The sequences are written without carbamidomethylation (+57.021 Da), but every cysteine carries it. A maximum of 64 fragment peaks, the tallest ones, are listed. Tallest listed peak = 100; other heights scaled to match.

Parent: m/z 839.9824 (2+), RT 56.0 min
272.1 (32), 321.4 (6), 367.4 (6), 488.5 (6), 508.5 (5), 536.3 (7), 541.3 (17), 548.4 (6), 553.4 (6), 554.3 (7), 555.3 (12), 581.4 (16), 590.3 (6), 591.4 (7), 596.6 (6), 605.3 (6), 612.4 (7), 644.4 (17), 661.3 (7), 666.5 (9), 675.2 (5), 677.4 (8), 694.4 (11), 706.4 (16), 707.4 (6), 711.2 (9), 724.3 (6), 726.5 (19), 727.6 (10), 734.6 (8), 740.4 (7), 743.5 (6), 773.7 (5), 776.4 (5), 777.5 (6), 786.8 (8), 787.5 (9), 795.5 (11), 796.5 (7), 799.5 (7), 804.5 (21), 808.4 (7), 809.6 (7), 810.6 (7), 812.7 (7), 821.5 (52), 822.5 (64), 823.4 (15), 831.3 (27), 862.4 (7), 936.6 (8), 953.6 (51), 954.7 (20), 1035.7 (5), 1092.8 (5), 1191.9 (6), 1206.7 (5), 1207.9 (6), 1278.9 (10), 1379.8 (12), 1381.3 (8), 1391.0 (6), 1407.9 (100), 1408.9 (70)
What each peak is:
272.1	y2+
488.5	y4+
644.4	y6+
743.5	y7+
953.6	y9+
555.3	y10++
612.4	y11++
726.5	b7+
1035.7	b10+
1278.9	b13+
1407.9	b14+
1206.7	y11-NH3+
367.4	b4-H2O+
553.4	b6-NH3+
1391.0	b14-NH3+
831.3	parent-H2O++
727.6	b7+ 13C
954.7	y9+ 13C
1408.9	b14+ 13C
Proposed peptides: {"LISAANRPLVGVSEPR": "high, 99%"}
Elemental formula: C73H127N23O22
Matched intensity: 47%
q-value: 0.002
Protein's organism: Myxococcus xanthus
Neutral mass: 1677.950 Da
Termini: one end was not made by the enzyme
Order not shown by the fragments: L1-A5, P8-L9, G11-V12, P15-R16

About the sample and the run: Sample source (organism): Myxococcus xanthus DK 1622. Sample conditions: strain: DK1622; material: colony cells from interaction zone; medium: CTT agar (1.5%); pairing: wild type with wild type (non-boundary); genotype: wild type. Proteins were proteolysed with trypsin. Fragmentation was carried out by CID, with LTQ Orbitrap Velos as the instrument. Fragment m/z values are accurate only to about 0.5.